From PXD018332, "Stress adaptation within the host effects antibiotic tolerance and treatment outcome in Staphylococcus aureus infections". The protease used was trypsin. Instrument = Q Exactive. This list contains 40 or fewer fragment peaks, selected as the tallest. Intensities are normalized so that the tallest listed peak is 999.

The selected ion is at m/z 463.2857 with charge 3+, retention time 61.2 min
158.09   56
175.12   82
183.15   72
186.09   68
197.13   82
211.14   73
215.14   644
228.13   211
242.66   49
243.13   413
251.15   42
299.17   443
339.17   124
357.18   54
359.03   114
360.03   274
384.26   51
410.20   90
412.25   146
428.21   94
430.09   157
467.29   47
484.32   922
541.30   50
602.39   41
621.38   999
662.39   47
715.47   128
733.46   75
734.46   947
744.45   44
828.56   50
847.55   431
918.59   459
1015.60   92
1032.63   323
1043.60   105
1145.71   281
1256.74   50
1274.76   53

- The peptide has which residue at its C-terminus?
  Arginine (R)

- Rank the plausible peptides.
  LELNAIIHPIVR [0.99]

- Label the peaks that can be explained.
  158.09,y1-NH3
175.12,y1
183.15,PI-CO internal
186.09,NA internal
211.14,PI internal
215.14,a2
228.13,LN internal
242.66,y4++
243.13,b2
251.15,IH internal
299.17,LNA internal
339.17,ELN-H2O internal
357.18,ELN internal
412.25,LNAI internal
428.21,ELNA internal
467.29,y4-NH3
484.32,y4
541.30,b5
621.38,y5
734.46,y6
847.55,y7
918.59,y8
1015.60,y9-NH3
1032.63,y9
1145.71,y10
1256.74,y11-H2O
1274.76,y11

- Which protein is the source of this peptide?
  Dephospho-CoA kinase (coaE, P63830), residues 82 to 93.

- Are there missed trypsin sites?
  No missed sites.